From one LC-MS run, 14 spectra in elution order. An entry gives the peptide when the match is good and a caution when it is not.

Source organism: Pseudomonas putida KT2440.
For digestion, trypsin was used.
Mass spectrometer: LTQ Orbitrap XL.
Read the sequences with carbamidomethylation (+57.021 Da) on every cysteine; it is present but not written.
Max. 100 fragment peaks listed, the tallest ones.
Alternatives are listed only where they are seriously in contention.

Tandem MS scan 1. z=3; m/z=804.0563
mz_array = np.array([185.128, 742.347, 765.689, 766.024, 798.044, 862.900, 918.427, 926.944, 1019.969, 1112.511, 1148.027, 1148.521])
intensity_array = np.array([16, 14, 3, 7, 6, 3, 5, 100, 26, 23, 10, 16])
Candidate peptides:
1. IAGQGEPGPHHEHHYSREELK isolated at M+2 (0.60)
2. other (0.40)
Peak assignments:
185.128	b2
765.689	y20 3+
766.024	y20 3+ isotope
918.427	y15-NH3 2+
926.944	y15 2+
1019.969	y17 2+
1112.511	y19 2+
1148.027	y20 2+
1148.521	y20 2+ isotope

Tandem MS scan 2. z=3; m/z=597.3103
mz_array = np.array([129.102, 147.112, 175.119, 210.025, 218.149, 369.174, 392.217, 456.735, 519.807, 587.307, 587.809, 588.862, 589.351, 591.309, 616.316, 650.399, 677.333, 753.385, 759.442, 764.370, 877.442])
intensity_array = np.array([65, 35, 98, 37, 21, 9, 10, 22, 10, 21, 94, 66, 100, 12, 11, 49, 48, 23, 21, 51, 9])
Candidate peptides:
1. LFRQHTELSPNQYR isolated at M+1 (0.90)
Modifications: none; Cleavages seen: 5 of 13; From protein: Transcriptional regulator, AraC family (PP_1313, Q88N99); Protein's organism: Pseudomonas putida
Peak assignments:
175.119	y1
392.217	b6 2+
456.735	b7 2+
591.309	precursor-NH3 3+
677.333	y5
764.370	y6
877.442	y7

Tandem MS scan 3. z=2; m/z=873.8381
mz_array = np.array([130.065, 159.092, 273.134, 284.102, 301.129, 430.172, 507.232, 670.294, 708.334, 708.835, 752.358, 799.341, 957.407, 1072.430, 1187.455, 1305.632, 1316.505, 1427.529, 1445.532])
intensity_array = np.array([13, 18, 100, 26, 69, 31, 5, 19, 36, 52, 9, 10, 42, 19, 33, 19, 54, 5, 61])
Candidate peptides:
1. NWEEDDGTEYCTAR isolated at M+1 (0.99)
Modifications: only the fixed ones; Cleavages seen: 8 of 13; From protein: tRNA-specific 2-thiouridylase MnmA (mnmA, Q88FR9); Protein's organism: Pseudomonas putida
Peak assignments:
159.092	imm. W
273.134	a2
284.102	b2-NH3
301.129	b2
430.172	b3
507.232	y4
670.294	y5
799.341	y6
957.407	y8
1072.430	y9
1187.455	y10
1316.505	y11
1427.529	y12-H2O
1445.532	y12

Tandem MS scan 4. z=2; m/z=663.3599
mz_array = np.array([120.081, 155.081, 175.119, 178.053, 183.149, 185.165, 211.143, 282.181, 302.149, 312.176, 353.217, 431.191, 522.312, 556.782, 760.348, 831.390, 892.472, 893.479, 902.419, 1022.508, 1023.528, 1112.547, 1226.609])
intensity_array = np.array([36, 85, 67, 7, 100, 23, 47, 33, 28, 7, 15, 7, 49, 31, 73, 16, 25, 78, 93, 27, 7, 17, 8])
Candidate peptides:
1. IVPIAAPTEEER isolated at M+1 (0.90)
Modifications: none; Cleavages seen: 5 of 11; From protein: Polyphosphate kinase-2-related domain-containing protein (PP_1752, Q88M23); Protein's organism: Pseudomonas putida
Peak assignments:
175.119	y1
185.165	a2
282.181	int. PIA
353.217	int. PIAA
556.782	y10 2+
760.348	y6
831.390	y7
902.419	y8
1112.547	y10

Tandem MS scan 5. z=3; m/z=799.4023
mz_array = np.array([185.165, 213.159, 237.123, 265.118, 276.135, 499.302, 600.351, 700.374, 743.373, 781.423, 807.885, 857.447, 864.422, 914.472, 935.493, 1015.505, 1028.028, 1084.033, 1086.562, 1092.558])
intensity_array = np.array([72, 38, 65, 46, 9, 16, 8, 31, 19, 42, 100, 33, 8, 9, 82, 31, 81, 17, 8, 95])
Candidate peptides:
1. TYFQKLPADGSTATDVSHSTIR isolated at M+1 (0.90)
Modifications: none; Cleavages seen: 7 of 21; From protein: 2-oxoglutarate dehydrogenase E1 component (sucA, Q88FA9); Protein's organism: Pseudomonas putida
Peak assignments:
237.123	a2
265.118	b2
276.135	int. FQ
700.374	y6
781.423	b6
807.885	y16 2+
864.422	y17 2+
914.472	y8
1015.505	y9
1086.562	y10

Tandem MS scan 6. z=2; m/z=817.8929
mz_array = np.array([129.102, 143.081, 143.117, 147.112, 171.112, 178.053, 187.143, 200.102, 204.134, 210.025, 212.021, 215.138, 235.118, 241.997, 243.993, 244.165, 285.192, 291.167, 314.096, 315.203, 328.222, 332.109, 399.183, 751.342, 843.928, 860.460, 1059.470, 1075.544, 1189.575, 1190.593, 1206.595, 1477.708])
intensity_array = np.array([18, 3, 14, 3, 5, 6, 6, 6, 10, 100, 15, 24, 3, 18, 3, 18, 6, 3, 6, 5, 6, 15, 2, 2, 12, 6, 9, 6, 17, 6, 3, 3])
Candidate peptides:
1. ESDINSQAMTELAPK isolated at M+1 (0.99)
Modifications: none; Cleavages seen: 7 of 14; From protein: Sugar ABC transporter, periplasmic sugar-binding protein (PP_2264, Q88KM6); Protein's organism: Pseudomonas putida
Peak assignments:
129.102	y1-H2O
147.112	y1
244.165	y2
314.096	b3-H2O
315.203	y3
332.109	b3
860.460	y8
1075.544	y10
1189.575	y11

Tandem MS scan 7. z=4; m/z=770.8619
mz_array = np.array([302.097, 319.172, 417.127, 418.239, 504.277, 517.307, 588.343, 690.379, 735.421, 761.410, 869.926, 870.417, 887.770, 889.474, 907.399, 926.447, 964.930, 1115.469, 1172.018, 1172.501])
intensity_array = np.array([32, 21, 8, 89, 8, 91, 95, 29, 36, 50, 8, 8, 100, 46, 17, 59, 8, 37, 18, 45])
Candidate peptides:
1. DGEDPAQVDVRDEHVHDADELFAVVSGR isolated at M+3 (0.90)
Modifications: none; Cleavages seen: 8 of 27; From protein: Oxidase (PP_1832, Q88LU5); Protein's organism: Pseudomonas putida
Peak assignments:
302.097	b3
319.172	y3
417.127	b4
418.239	y4
517.307	y5
588.343	y6
735.421	y7
887.770	y24 3+
1115.469	b20 2+
1172.018	b21 2+

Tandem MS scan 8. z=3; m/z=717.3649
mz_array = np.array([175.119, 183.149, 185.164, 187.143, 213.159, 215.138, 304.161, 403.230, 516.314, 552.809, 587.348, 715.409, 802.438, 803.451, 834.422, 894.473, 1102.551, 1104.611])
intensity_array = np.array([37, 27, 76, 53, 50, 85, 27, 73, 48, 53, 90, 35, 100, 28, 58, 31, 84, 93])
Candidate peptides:
1. VLFGSDLDSLN[Deamidated]GQSQAIVER isolated at M+1 (0.85)
2. other (0.15)
Modifications: deamidation on N11; Cleavages seen: 9 of 19; From protein: OmpA family protein (PP_4669, Q88DZ9); Protein's organism: Pseudomonas putida
Peak assignments:
175.119	y1
185.164	a2
213.159	b2
304.161	y2
403.230	y3
516.314	y4
587.348	y5
715.409	y6
802.438	y7
1102.551	y10

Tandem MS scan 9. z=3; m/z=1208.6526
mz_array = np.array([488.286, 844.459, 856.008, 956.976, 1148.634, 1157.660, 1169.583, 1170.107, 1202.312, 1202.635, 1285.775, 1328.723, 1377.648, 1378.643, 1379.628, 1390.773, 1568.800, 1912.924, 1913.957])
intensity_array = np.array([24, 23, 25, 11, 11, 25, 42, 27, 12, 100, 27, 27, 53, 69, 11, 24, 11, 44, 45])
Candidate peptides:
1. RPGYVAVTLSLKPTGVAPGDVTDKQLDAVADLAER isolated at M+1 (0.60)
2. other (0.40)
Peak assignments:
488.286	y4
844.459	b8
856.008	b17 2+
956.976	y18 2+
1157.660	b11
1169.583	y23 2+
1202.312	precursor-H2O 3+
1202.635	precursor-NH3 3+
1285.775	b12
1328.723	y12
1912.924	y18

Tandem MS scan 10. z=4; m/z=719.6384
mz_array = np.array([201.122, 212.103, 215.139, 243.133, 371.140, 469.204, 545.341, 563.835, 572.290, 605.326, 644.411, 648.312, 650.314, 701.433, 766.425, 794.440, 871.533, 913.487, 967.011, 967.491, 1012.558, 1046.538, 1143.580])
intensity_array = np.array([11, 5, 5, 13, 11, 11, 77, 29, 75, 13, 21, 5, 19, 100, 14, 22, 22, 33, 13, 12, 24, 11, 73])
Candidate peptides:
1. EVCPGQADPSRPALVIGPGTGLGVGSLLR isolated at M+2 (0.60)
2. other (0.40)
Peak assignments:
201.122	a2
212.103	int. GPG
371.140	b3-H2O
469.204	int. PGQAD
545.341	y5
563.835	y12 2+
644.411	y6
701.433	y7
871.533	y9

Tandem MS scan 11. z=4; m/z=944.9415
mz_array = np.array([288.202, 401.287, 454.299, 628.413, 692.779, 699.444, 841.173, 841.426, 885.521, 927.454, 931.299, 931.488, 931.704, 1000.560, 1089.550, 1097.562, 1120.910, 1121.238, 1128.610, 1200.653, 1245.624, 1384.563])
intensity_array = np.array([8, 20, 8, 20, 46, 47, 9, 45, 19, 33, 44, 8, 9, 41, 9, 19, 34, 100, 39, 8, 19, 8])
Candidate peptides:
1. RMFSGEMDMNNAYLDIQAGSGGTEAQDWANILLR isolated at M+2 (0.60)
2. other (0.40)
Peak assignments:
288.202	y2
401.287	y3
454.299	int. NILL
628.413	y5
692.779	b12 2+
699.444	y6
885.521	y7
1000.560	y8
1128.610	y9
1384.563	b12

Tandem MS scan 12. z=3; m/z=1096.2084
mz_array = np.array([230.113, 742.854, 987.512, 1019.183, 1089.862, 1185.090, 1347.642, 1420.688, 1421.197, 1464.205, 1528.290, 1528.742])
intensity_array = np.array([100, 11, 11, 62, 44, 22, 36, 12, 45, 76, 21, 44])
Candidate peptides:
1. TQKSTEEIEELIASLQHGTQQVANAMQGSR isolated at M+2 (0.45)
2. TQKSTEEIEELIASLQ[Deamidated]HGTQQVANAMQGSR isolated at M+1 (0.10)
3. other (0.45)
The extra dalton could be deamidation or an isotope peak.
Peak assignments, assuming the first:
230.113	b2
742.854	y14 2+
1089.862	precursor-NH3 3+
1347.642	y13
1420.688	y26 2+
1421.197	y26 2+ isotope
1464.205	y27 2+

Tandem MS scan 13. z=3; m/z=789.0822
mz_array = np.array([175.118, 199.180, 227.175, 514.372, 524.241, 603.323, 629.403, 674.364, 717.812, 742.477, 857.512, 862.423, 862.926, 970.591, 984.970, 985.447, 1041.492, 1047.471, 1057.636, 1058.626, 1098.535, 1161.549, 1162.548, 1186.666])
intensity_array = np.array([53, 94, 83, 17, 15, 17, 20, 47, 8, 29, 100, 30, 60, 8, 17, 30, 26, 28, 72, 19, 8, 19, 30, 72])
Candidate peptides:
1. QQLSATYGDTIESLDIDLLLR isolated at M+1 (0.90)
Modifications: none; Cleavages seen: 8 of 20; From protein: DNA helicase-related protein (PP_3691, Q88GN0); Protein's organism: Pseudomonas putida
Peak assignments:
175.118	y1
199.180	int. LL-CO
227.175	int. LL
514.372	y4
629.403	y5
742.477	y6
857.512	y7
970.591	y8
1047.471	b10-H2O
1057.636	y9
1161.549	b11-NH3
1162.548	b11-NH3 isotope
1186.666	y10

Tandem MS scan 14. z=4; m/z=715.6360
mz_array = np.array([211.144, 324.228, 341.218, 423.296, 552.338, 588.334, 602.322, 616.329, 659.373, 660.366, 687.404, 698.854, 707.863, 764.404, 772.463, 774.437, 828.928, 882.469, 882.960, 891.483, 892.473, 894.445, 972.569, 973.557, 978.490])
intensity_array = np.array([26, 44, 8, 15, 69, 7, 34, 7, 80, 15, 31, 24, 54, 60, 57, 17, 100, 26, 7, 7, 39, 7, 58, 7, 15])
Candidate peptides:
1. SGTKAGNKGAEAALSALEMVSLLAQLEAK isolated at M+1 (0.90)
Modifications: none; Cleavages seen: 8 of 28; From protein: 6,7-dimethyl-8-ribityllumazine synthase (ribH, Q88QH6); Protein's organism: Pseudomonas putida
Peak assignments:
588.334	y5
659.373	y6
698.854	b16-H2O 2+
707.863	b16 2+
764.404	b17 2+
772.463	y7
828.928	b18 2+
894.445	b19 2+
972.569	y9
978.490	b21-H2O 2+